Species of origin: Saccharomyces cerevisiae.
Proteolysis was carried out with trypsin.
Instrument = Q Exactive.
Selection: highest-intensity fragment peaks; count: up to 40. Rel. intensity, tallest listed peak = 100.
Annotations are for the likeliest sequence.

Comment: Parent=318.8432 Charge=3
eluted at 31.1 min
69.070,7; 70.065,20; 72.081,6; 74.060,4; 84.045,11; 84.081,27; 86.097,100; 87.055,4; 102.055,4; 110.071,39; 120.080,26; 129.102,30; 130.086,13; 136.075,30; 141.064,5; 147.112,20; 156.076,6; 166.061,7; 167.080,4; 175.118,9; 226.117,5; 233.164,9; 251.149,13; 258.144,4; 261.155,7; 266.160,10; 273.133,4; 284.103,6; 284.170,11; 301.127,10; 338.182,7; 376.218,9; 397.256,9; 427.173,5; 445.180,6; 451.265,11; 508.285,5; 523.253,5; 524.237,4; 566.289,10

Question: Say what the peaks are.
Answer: {"y1 +K": 147.112, "y1^2": 74.060, "y2 +H": 284.170, "y3 +L": 397.256, "b2 +YH": 301.127, "b4 +GS": 445.180, "y1-H2O": 129.102, "y1-NH3": 130.086, "y2-H2O": 266.160, "b4-H2O": 427.173, "a2": 273.133, "internal LH": 251.149, "internal GSI": 258.144, "internal SILH": 451.265, "Imm-K-NH3": 84.081, "Imm-L/I": 86.097, "Imm-H": 110.071, "Imm-Y": 136.075}

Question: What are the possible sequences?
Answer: YHGSILHK [firm, 99%]

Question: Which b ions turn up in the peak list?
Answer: b2 and b4.

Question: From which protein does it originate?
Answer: Damage-control phosphatase YMR027W (YMR027W, Q04371), residues 364 to 371.

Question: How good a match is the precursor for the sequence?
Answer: A theoretical m/z of 318.8434 puts the error at -0.6 ppm.

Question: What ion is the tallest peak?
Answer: m/z 86.097: Imm-L/I, the immonium ion of leucine or isoleucine.